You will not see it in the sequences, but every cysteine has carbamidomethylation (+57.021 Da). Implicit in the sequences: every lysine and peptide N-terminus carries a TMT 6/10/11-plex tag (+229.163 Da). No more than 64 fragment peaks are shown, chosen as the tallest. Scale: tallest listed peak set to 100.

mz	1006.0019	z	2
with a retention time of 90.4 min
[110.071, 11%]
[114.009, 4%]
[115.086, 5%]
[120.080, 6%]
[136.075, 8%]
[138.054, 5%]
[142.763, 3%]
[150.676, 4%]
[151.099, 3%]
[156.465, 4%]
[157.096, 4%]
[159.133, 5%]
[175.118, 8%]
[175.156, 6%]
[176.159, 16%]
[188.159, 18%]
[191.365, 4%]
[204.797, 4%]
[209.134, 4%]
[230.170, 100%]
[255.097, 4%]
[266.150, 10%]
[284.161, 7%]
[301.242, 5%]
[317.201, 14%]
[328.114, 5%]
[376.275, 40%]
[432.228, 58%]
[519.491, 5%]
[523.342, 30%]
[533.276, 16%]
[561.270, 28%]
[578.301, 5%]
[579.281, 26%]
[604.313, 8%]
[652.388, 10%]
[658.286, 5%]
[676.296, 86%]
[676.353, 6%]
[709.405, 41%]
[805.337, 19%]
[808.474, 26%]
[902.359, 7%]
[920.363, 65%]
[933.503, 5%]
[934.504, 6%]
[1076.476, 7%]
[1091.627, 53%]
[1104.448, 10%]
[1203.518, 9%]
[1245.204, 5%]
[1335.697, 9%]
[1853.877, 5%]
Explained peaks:
* 376.275 = y1 +K
* 523.342 = y2 +F
* 652.388 = y3 +E
* 709.405 = y4 +G
* 808.474 = y5 +V
* 1091.627 = y8 +PSV
* 1335.697 = y10 +ED
* 317.201 = b1 +S
* 432.228 = b2 +D
* 561.270 = b3 +E
* 676.296 = b4 +N(+0.98)
* 805.337 = b5 +E
* 920.363 = b6 +D
* 1104.448 = b8 +PS
* 1203.518 = b9 +V
* 658.286 = b4-H2O
* 902.359 = b6-H2O
* 533.276 = a3
* 157.096 = internal VG
* 266.150 = internal PSV-H2O
* 284.161 = internal PSV
* 120.080 = F immonium
* 230.170 = tag ion
Ranked matches:
  SDEN(+0.98)EDPSVVGEFK | 0.99
Precursor mass error: +2.8 ppm
Intensity explained: 76%
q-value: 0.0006

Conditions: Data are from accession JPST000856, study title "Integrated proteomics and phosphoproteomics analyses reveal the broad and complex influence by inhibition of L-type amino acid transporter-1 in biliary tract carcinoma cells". The sample is from Homo sapiens. Sample details: strain: KKU-100; material: biliary tract cancer cells; extract: whole proteome. Enzyme used for proteolysis: trypsin. Instrument used: Q Exactive.